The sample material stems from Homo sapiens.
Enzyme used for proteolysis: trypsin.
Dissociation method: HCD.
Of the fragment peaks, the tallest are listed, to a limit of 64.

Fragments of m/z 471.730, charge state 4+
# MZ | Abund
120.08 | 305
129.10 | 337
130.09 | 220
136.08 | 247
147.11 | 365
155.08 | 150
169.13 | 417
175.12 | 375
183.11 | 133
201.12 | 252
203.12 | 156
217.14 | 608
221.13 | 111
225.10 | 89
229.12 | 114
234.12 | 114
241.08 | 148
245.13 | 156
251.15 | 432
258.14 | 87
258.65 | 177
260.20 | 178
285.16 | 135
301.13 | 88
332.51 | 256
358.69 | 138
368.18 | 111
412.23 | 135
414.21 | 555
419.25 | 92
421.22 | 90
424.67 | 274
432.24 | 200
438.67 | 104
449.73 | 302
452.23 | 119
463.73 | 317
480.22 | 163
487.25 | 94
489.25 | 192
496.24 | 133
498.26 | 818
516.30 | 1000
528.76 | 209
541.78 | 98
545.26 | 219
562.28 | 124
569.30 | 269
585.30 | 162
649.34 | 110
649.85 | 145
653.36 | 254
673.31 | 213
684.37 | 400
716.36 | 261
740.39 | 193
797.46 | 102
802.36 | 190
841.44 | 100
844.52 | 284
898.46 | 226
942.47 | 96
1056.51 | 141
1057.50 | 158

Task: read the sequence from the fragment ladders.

Precursor m/z = 471.730, charge = 4+, neutral mass = 1882.891 Da.

y ions read from the C-terminal end; the starting point is water plus a proton (19.018):
y1 175.12: +156.10 = R
y3 419.25: +244.13 = a gap consistent with F + P, or L/I + M
y4 516.30: +97.05 = P
y5 653.36: +137.06 = H
y6 740.39: +87.03 = S
y7 841.44: +101.05 = T
y8 898.46: +57.02 = G
Spacing between the final y ion and MH+: 985.44 = a gap, left open

Reading the b ions from the N-terminus, with a proton (1.007) as the start:
b2 251.15: +250.14 = a gap consistent with H + L/I
b3 414.21: +163.06 = Y
b4 545.26: +131.05 = M
b5 673.31: +128.05 = Q
b6 802.36: +129.05 = E

Joining the ladders at b 802.36 and y 898.46: 184.09 = a gap consistent with P + S

Together the steps give [gap 250.14]YMQE[gap 184.09]GTSHP[gap 244.13]R, with each open stretch written as its mass.

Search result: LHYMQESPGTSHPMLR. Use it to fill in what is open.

The gap of 250.14 is LH, calculated 250.143.
The gap of 184.09 is SP, calculated 184.085.
The gap of 244.13 is ML, calculated 244.125.
The peptide's calculated mass is 1882.882 Da.

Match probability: 90%
Interpreted peaks: y(4) at 516.30, y(9) 2+ at 498.26, int ML-CO at 217.14, b(3) at 414.21, b(2) at 251.15, y(1) at 175.12, y(8) 2+ at 449.73, y(9) 3+ at 332.51, y(5) at 653.36, imm(Y) at 136.08, y(8) at 898.46, b(4) at 545.26, b(5) at 673.31, y(6) at 740.39, y(9)-H2O 2+ at 489.25, b(6) at 802.36, y(4) 2+ at 258.65, int PGTSH at 480.22, int ML at 245.13, int PG at 155.08, y(7) at 841.44, y(10) 2+ at 541.78, y(3) at 419.25, y(7) 2+ at 421.22, int SH at 225.10, int HY at 301.13